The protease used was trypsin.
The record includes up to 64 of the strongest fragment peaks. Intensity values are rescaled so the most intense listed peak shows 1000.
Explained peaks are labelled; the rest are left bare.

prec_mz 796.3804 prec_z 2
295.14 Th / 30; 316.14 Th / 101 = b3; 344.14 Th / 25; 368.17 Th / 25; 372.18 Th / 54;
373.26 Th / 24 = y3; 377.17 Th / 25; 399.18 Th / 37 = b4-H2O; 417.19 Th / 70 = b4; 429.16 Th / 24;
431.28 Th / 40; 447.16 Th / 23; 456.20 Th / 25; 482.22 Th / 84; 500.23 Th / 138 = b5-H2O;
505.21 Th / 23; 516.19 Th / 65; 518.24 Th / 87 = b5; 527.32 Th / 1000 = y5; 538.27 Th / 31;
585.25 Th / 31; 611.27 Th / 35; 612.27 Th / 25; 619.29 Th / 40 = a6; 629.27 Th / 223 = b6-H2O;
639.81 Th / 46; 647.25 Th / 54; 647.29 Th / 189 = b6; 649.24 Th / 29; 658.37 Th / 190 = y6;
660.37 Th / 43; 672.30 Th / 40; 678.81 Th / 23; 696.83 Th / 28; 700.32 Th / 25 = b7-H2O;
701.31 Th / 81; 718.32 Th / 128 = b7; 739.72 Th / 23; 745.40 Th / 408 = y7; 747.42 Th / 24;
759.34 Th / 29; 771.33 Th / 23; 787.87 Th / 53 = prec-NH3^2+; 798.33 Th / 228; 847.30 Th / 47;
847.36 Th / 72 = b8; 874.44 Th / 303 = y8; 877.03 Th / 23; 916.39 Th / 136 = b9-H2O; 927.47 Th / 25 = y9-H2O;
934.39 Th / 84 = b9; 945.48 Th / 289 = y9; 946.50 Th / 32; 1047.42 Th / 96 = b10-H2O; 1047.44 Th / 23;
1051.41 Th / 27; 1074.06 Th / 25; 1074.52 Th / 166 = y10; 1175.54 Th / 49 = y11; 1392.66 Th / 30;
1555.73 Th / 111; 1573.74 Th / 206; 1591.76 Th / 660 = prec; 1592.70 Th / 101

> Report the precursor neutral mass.
The expression (m/z − 1.00728) × 2 evaluates to 1590.746 Da.

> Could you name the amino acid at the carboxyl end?
The residue is arginine (R).

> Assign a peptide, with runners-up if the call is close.
SIDTTEAESMPGVVR
Confidence: 99%

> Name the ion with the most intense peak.
m/z 527.32 is labelled y5, which refers to the last 5 residues (PGVVR), charge 1+.